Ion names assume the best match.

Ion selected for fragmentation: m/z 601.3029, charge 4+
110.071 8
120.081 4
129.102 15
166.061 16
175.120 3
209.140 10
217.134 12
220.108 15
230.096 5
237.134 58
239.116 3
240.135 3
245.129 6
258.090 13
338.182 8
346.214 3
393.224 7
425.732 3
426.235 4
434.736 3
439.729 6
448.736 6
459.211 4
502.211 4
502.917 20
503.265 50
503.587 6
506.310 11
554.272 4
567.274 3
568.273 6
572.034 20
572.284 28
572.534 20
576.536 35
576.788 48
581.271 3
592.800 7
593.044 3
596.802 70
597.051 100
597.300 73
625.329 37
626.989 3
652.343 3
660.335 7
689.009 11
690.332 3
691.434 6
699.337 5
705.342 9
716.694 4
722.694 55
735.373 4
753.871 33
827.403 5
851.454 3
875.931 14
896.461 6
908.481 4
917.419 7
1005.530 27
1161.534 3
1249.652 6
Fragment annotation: [(175.120, "y1"), (393.224, "y3"), (506.310, "y4"), (346.214, "y6^2"), (851.454, "y7"), (426.235, "y7^2"), (908.481, "y8"), (1005.530, "y9"), (503.265, "y9^2"), (1249.652, "y11"), (625.329, "y11^2"), (705.342, "y12^2"), (753.871, "y13^2"), (502.917, "y13^3"), (827.403, "y14^2"), (875.931, "y15^2"), (626.989, "y16^3"), (689.009, "y18^3"), (722.694, "y19^3"), (576.536, "y20^4"), (237.134, "b2"), (338.182, "b3"), (652.343, "b6"), (896.461, "b8"), (448.736, "b8^2"), (699.337, "b12^2"), (439.729, "b8-H2O^2"), (568.273, "b10-H2O^2"), (690.332, "b12-H2O^2"), (209.140, "a2"), (596.802, "precursor-H2O^4"), (597.051, "precursor-NH3^4"), (217.134, "internal-PF-CO"), (230.096, "internal-PC(+57.02)-CO"), (239.116, "internal-HT"), (245.129, "internal-PF"), (258.090, "internal-PC(+57.02)"), (502.211, "internal-PFPC(+57.02)"), (110.071, "imm. H"), (120.081, "imm. F"), (576.788, "y20^4 iso1"), (597.300, "precursor-NH3^4 iso1")]
Candidate: VHTGEKPFPC(+57.02)PFPGC(+57.02)GKIFAR
Estimated confidence: high
Other possibilities: nothing close
Monoisotopic mass: 2401.1824 Da | Mass error: +0.1 ppm | Intensity explained: 81% | Cleavages seen: 16 of 20 | Neutral mass: 2401.182 Da | Stretches of unproven order: G4-E5, P11-F12, G16-K17, F19-A20

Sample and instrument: Sample details: run type: standard. Fragmentation = HCD. No biological sample was used; the peptides were synthesised.